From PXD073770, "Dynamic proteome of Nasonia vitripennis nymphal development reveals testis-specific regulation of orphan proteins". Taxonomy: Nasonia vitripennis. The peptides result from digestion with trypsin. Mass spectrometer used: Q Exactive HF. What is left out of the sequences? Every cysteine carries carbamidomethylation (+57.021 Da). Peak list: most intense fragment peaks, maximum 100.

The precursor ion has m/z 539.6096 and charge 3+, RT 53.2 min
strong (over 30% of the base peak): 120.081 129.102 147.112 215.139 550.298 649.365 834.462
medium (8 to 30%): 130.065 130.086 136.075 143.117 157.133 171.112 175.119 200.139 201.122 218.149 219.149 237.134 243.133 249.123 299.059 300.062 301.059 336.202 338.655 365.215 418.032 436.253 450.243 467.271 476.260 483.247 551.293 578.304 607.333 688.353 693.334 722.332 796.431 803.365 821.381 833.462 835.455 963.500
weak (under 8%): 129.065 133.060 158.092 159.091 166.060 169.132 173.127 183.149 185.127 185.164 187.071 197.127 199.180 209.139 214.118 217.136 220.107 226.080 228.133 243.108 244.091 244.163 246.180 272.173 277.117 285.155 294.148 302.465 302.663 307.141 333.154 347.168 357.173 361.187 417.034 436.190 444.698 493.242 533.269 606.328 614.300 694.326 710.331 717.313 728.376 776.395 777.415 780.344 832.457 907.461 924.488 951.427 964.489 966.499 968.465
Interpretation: VHVNQDQFVNAFAK
Probability correct: 99%
Mods: none | Calculated monoisotopic mass: 1615.8107 Da | Bonds covered: 12 of 13 | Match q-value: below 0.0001 | Protein match: Uncharacterized protein (A0A7M7G0T6) | Residues: 135-148 | Species: Nasonia vitripennis | Neutral mass: 1615.807 Da | Order taken from the database: V1-H2
Fragment matches: y1 147.112; y2 218.149; y3 365.215; y4 436.253; y5 550.298; y6 649.365; y7 796.431; y8 924.488; b2 237.134; b3 336.202; b4 450.243; b5 578.304; b6 693.334; b6++ 347.168; b7 821.381; b8 968.465; y1-H2O 129.102; y1-NH3 130.086; y2-H2O 200.139; y2-NH3 201.122; y5-NH3 533.269; y8-NH3 907.461; b6-NH3++ 338.655; b7-H2O 803.365; b8-NH3 951.427; a2 209.139; internal VN 214.118; internal NQ 243.108; internal QD 244.091; internal VNA 285.155; internal NAF 333.154; internal FVN 361.187; imm(F) 120.081